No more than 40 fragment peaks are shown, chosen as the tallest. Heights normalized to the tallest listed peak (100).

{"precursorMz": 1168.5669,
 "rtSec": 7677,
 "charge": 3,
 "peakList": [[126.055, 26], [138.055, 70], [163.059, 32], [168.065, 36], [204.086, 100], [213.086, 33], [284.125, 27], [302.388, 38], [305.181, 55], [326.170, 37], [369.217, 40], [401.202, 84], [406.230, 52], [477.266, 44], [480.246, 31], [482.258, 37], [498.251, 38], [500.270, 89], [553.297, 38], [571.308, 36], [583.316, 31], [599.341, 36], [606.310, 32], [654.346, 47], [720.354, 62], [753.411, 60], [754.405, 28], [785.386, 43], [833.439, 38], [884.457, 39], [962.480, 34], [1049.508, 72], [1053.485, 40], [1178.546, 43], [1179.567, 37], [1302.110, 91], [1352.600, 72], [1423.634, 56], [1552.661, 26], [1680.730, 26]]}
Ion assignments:
305.18 → y3 +GTK
406.23 → y4 +T
477.27 → y5 +A
606.31 → y6 +E
720.35 → y7 +N
833.44 → y8 +L
962.48 → y9 +E
1049.51 → y10 +S
1178.55 → y11 +E
1352.60 → y12 +C(pam)
1423.63 → y13 +A
1552.66 → y14 +E
1680.73 → y15 +Q
401.20 → b4
500.27 → b5 +V
599.34 → b6 +V
1179.57 → y22-H2O++
482.26 → b5-H2O
753.41 → b8-H2O
884.46 → b9-H2O
213.09 → internal-PD
284.13 → internal-PEG
326.17 → internal-PDL
369.22 → internal-GLTP
498.25 → internal-PEGLT
553.30 → internal-PDLVQ
754.41 → b8-H2O isotope
Proposed peptides:
1. VTEAVVATMPEGLTPDLVQEAC(pam)ESELNEATGTK [fairly high]
Molecular formula: C147H243N37O57S2 | Share of listed intensity explained: 67% | Backbone bonds with an ion: 16 of 32 | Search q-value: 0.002 | Protein: Reticulon-4 (Rtn4, Q99P72) | Protein positions: 516-548 | Protein's organism: Mus musculus | Precursor neutral mass: 3502.679 Da

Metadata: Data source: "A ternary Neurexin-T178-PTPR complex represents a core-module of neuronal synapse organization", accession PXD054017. The study's record names Mus musculus and Rattus norvegicus. Conditions of this sample: material: brain membrane fraction; treatment: none (input membranes); method: Q Exactive HF-X, HCD top25. Protease: trypsin. Spectra were acquired by HCD fragmentation.